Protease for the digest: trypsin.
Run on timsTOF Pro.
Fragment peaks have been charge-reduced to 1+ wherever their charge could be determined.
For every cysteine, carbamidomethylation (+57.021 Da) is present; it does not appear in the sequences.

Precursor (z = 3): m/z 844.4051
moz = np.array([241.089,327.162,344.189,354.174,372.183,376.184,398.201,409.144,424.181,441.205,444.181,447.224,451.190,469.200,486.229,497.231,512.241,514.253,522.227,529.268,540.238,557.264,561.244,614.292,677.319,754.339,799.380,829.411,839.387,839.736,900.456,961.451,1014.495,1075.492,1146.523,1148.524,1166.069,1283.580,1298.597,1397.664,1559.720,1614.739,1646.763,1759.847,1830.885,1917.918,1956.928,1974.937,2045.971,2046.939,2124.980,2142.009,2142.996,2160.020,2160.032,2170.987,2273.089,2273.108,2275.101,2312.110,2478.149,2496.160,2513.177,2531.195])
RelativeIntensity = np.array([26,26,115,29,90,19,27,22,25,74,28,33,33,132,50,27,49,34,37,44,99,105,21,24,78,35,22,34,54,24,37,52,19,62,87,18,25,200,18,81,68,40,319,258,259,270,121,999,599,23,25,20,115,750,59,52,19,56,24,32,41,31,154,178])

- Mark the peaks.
  241.089 [b4-H2O], 354.174 [b5-H2O], 372.183 [b5], 447.224 [y5], 469.200 [b6-NH3], 486.229 [b6], 529.268 [a7], 540.238 [b7-NH3], 557.264 [b7], 614.292 [b8], 677.319 [y7], 754.339 [b10-H2O], 961.451 [y9], 1014.495 [y20-H2O²⁺], 1075.492 [y10], 1146.523 [y11], 1283.580 [y12], 1559.720 [y14], 1646.763 [y15], 1759.847 [y16], 1830.885 [y17], 1917.918 [y18], 1956.928 [y19-H2O], 1974.937 [y19], 2045.971 [y20], 2142.009 [y21-H2O], 2142.996 [y21-NH3], 2160.020 [y21], 2273.108 [y22], 2312.110 [y23-H2O], 2531.195 [precursor]

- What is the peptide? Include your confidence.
  GGSGLNAGSALSYIHANHFTEAGGSR (99%)